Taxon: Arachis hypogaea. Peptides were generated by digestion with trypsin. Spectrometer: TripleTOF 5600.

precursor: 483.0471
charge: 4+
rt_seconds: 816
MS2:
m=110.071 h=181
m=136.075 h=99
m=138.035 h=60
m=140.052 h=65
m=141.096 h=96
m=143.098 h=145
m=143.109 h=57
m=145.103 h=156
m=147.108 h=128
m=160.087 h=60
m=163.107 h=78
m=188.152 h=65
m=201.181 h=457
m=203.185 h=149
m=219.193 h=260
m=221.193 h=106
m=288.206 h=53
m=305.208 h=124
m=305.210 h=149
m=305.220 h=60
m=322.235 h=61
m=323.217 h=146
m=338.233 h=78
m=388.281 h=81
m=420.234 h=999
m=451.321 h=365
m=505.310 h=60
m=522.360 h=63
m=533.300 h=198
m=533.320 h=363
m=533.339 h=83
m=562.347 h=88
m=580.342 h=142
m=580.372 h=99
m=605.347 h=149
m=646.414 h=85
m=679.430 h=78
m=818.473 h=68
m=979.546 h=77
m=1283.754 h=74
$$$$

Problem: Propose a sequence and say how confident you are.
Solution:
  (+304.21)-DILGDK(+304.21)VEK(+304.21) (very high, 98%)

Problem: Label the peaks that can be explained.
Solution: intact tag (305.210), b1 (420.234), y1 (451.321), b2 (533.320), y2-H2O (562.347), b3 (646.414), y3 (679.430), y6 (1283.754)

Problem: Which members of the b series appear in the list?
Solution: b1, b2 and b3.